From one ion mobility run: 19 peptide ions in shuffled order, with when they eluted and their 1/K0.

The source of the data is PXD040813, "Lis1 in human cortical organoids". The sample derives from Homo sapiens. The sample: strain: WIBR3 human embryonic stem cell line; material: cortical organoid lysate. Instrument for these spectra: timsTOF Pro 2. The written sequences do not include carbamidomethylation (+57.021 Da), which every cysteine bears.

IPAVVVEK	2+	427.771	27.3	0.769
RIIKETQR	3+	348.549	2.0	0.660
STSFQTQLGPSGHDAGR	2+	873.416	23.1	1.017
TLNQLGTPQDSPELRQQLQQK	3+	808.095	41.5	0.987
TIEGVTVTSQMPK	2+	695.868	39.4	0.944
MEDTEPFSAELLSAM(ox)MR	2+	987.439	75.2	1.111
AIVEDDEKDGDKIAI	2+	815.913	39.0	1.029
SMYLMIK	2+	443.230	43.8	0.775
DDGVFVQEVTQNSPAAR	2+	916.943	51.9	1.039
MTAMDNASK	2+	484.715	7.4	0.784
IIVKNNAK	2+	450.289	3.8	0.836
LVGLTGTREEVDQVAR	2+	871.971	40.0	1.095
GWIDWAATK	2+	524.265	54.7	0.803
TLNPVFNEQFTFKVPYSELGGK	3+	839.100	73.1	0.893
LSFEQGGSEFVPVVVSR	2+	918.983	65.0	1.069
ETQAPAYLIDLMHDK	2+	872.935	61.1	1.089
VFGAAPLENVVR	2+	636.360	53.2	0.914
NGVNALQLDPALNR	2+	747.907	52.8	0.964
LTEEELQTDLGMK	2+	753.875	54.4	0.982